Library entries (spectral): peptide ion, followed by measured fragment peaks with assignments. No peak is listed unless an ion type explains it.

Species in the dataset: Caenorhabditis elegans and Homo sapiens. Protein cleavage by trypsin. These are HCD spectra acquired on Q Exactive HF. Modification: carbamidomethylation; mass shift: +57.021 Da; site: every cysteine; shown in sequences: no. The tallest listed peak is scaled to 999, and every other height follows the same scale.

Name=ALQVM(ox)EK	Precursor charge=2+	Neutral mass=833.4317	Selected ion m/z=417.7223
m/e|Relative intensity|Annotation
86.096|999|Imm-L/I
157.133|906|a2
101.071|291|Imm-Q
185.128|170|b2
147.113|127|y1
72.081|121|Imm-V
84.044|110|Imm-E-18
129.102|108|y1-18
423.191|96|y3
84.080|84|Imm-K-17
522.256|75|y4
130.086|67|y1-17
359.191|63|y3-64
276.154|59|y2
258.144|59|y2-18
458.260|59|y4-64
632.309|29|y5-18
586.322|28|y5-64
650.315|27|y5
242.148|24|internal-LQ
ID confidence: 0.99

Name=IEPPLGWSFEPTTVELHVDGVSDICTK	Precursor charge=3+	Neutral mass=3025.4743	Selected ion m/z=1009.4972
m/e|Relative intensity|Annotation
994.445|999|y9
1093.513|863|y10
928.789|780|y25^3+
879.420|663|y8
408.190|644|y3
521.276|606|y4
1230.571|592|y11
1554.784|473|b14
248.160|439|y2
723.333|417|y6
308.195|388|internal-PPL
243.133|340|b2
215.138|331|a2
615.788|272|y11^2+
551.294|260|internal-PPLGW
935.959|230|y17^2+
1343.665|224|y12
1117.537|215|y20^2+
365.217|202|internal-PPLG
528.265|188|internal-PTTVE
268.165|178|internal-PLG
1472.695|158|y13
237.134|144|internal-HV
1870.922|137|y17
ID confidence: 0.99

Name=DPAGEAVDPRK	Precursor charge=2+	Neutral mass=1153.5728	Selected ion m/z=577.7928
m/e|Relative intensity|Annotation
400.266|999|y3
129.102|229|y1-18
84.080|208|Imm-K-17
213.087|185|b2
185.091|180|a2
147.112|169|y1
284.124|160|b3
266.113|103|b3-18
130.086|80|y1-17
141.102|61|internal-PA-28
254.160|61|internal-PR
871.461|61|y8
341.145|60|b4
685.393|60|y6
84.044|59|Imm-E-18
169.096|58|internal-PA
942.506|57|y9
470.189|52|b5
ID confidence: 0.99

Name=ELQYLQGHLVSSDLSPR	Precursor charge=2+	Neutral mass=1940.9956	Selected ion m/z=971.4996
m/e|Relative intensity|Annotation
761.382|999|y7
1167.611|970|y11
472.287|799|y4
860.445|759|y8
175.118|707|y1
353.182|619|b3-18
973.525|576|y9
1295.671|532|y12
371.192|477|b3
272.172|467|y2
225.123|344|b2-18
1278.653|314|y12-17
1110.587|287|y10
534.254|264|b4
1408.742|261|y13
215.138|253|a2
ID confidence: 0.99

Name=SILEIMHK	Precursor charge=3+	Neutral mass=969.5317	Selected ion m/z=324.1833
m/e|Relative intensity|Annotation
86.096|999|Imm-L/I
173.128|626|a2
110.071|172|Imm-H
215.139|149|internal-LE-28
284.172|106|y2
243.134|87|internal-LE
84.081|86|Imm-K-17
266.160|77|y2-18
147.112|65|y1
129.102|60|y1-18
657.338|54|y5
269.106|53|internal-MH
528.296|53|y4
415.211|47|y3
201.123|47|b2
130.086|35|y1-17
104.052|30|Imm-M
102.055|29|Imm-E
639.323|24|y5-18
382.192|22|internal-IMH
ID confidence: 0.99

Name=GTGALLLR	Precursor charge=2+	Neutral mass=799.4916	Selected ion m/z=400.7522
m/e|Relative intensity|Annotation
86.096|999|Imm-L/I
175.119|578|y1
131.081|334|a2
159.076|280|b2
198.087|227|b3-18
74.060|182|Imm-T
141.066|171|b2-18
288.203|162|y2
514.370|136|y4
642.429|115|y6
355.234|101|internal-GALL
271.176|84|y2-17
ID confidence: 0.95